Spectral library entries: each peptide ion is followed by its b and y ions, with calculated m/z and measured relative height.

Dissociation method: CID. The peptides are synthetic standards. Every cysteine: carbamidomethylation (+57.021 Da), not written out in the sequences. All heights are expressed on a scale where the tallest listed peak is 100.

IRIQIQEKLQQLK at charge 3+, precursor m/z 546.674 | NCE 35
'256.171' '9' [b4^2+]
'258.661' '3' [y4^2+]
'260.197' '9' [y2]
'270.192' '16' [b2]
'312.713' '8' [b5^2+]
'315.203' '4' [y5^2+]
'376.742' '11' [b6^2+]
'379.250' '21' [y6^2+]
'383.277' '9' [b3]
'388.255' '12' [y3]
'441.264' '7' [b7^2+]
'443.771' '13' [y7^2+]
'505.311' '18' [b8^2+]
'507.801' '17' [y8^2+]
'511.335' '88' [b4]
'516.314' '39' [y4]
'561.853' '28' [b9^2+]
'564.343' '9' [y9^2+]
'624.419' '76' [b5]
'625.883' '47' [b10^2+]
'628.372' '11' [y10^2+]
'629.398' '100' [y5]
'684.914' '29' [y11^2+]
'689.912' '47' [b11^2+]
'746.454' '45' [b12^2+]
'752.478' '53' [b6]
'757.493' '33' [y6]
'762.965' '4' [y12^2+]
'881.520' '61' [b7]
'886.536' '38' [y7]
'1009.615' '9' [b8]
'1014.594' '7' [y8]
'1122.699' '3' [b9]
'1250.758' '1' [b10]

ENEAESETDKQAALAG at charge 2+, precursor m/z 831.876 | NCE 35
'260.160' '2' [y3]
'331.198' '1' [y4]
'373.135' '1' [b3]
'402.235' '2' [y5]
'444.173' '3' [b4]
'573.215' '5' [b5]
'610.294' '1' [y12^2+]
'631.263' '1' [b11^2+]
'645.812' '1' [y13^2+]
'658.388' '9' [y7]
'660.247' '4' [b6]
'666.781' '4' [b12^2+]
'702.300' '28' [b13^2+]
'710.334' '2' [y14^2+]
'758.842' '92' [b14^2+]
'767.355' '3' [y15^2+]
'773.415' '3' [y8]
'789.290' '4' [b7]
'794.360' '100' [b15^2+]
'874.463' '4' [y9]
'890.337' '4' [b8]
'1003.505' '3' [y10]
'1005.364' '4' [b9]
'1090.537' '5' [y11]
'1133.459' '2' [b10]
'1219.580' '1' [y12]
'1261.518' '2' [b11]
'1332.555' '5' [b12]
'1403.592' '8' [b13]

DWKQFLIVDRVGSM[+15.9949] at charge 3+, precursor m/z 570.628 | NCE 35
'166.053' '2' [y1]
'215.608' '8' [b3^2+]
'253.085' '14' [y2]
'283.142' '2' [y5^2+]
'302.114' '5' [b2]
'310.107' '16' [y3]
'340.655' '6' [y6^2+]
'353.171' '8' [b5^2+]
'390.189' '37' [y7^2+]
'409.175' '33' [y4]
'430.208' '2' [b3]
'446.731' '28' [y8^2+]
'466.255' '58' [b7^2+]
'503.273' '18' [y9^2+]
'515.790' '28' [b8^2+]
'558.267' '21' [b4]
'565.276' '5' [y5]
'640.837' '2' [y11^2+]
'651.354' '47' [b10^2+]
'680.303' '55' [y6]
'700.888' '77' [b11^2+]
'705.336' '14' [b5]
'729.399' '100' [b12^2+]
'772.915' '24' [b13^2+]
'779.372' '60' [y7]
'797.924' '12' [y13^2+]
'818.420' '31' [b6]
'892.456' '17' [y8]
'931.504' '26' [b7]

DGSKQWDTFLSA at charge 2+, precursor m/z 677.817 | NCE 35
'290.171' '5' [y3]
'388.183' '3' [b4]
'437.239' '6' [y4]
'516.241' '10' [b5]
'533.235' '22' [b9^2+]
'538.287' '10' [y5]
'548.277' '3' [y9^2+]
'589.777' '72' [b10^2+]
'591.793' '4' [y10^2+]
'620.304' '32' [y11^2+]
'633.293' '100' [b11^2+]
'653.314' '16' [y6]
'702.321' '14' [b6]
'817.348' '13' [b7]
'839.393' '4' [y7]
'918.395' '18' [b8]
'967.452' '3' [y8]
'1065.464' '22' [b9]
'1178.548' '29' [b10]
'1239.600' '5' [y11]